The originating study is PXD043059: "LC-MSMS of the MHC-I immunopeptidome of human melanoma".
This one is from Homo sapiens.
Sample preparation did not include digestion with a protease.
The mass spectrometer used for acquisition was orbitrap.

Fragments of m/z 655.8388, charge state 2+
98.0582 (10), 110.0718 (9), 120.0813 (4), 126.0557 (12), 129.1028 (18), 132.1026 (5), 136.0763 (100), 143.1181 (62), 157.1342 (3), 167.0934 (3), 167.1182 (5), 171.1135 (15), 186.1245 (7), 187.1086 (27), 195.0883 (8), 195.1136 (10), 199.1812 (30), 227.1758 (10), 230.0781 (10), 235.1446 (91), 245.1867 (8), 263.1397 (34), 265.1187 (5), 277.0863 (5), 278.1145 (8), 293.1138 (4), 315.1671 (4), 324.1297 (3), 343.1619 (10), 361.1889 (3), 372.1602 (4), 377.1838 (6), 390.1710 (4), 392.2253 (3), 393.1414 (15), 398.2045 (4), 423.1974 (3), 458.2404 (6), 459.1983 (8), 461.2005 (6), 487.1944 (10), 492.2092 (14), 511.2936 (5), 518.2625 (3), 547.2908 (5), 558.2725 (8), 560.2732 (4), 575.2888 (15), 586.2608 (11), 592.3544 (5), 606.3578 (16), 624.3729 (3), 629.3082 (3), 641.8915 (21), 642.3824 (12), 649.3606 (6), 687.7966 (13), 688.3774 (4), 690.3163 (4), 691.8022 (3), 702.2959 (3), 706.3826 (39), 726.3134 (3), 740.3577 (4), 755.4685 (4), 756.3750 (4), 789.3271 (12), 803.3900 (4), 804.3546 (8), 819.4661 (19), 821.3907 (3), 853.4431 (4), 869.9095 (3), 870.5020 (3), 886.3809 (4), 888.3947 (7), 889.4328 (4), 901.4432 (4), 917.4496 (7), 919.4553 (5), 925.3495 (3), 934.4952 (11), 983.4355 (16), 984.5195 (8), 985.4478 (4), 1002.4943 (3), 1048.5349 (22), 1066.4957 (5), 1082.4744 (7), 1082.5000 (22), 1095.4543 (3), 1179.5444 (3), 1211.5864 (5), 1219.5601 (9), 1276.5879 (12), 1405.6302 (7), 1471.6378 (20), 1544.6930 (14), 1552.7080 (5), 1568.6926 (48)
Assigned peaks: y1 +L (132.1026), y2 +L (245.1867), y3 +M(ox) (392.2253), y5 +KE (649.3606), y6 +G (706.3826), y7 +I (819.4661), y8 +D (934.4952), y9 +N (1048.5349), b2 +VY (263.1397), b3 +N (377.1838), b4 +D (492.2092), b8 (919.4553), b9 +M(ox) (1066.4957), y2-H2O (227.1758), y6-CH4SO (642.3824), y6-H2O (688.3774), y7-CH4SO (755.4685), b8-H2O (901.4432), b9-CH4SO (1002.4943), a2 (235.1446), GKE internal (315.1671), NDI internal (343.1619), EM(ox)L-H2O internal (372.1602), EM(ox)L internal (390.1710), YND internal (393.1414), KEM(ox)L internal (518.2625), Imm-Y (136.0763)
Proposed peptide: VYNDIGKEM(ox)LL
ID confidence: 99%
Modified residues: oxidation on M9
Molecular formula: C58H95N13O19S
Explained intensity: 40%
Bond coverage: 8 of 10
Protein match: Kinesin-like protein KIF1B (KIF1B, O60333)
Residues: 73-83
Neutral mass: 1309.663 Da
Order not shown by the fragments: V1-Y2, K7-E8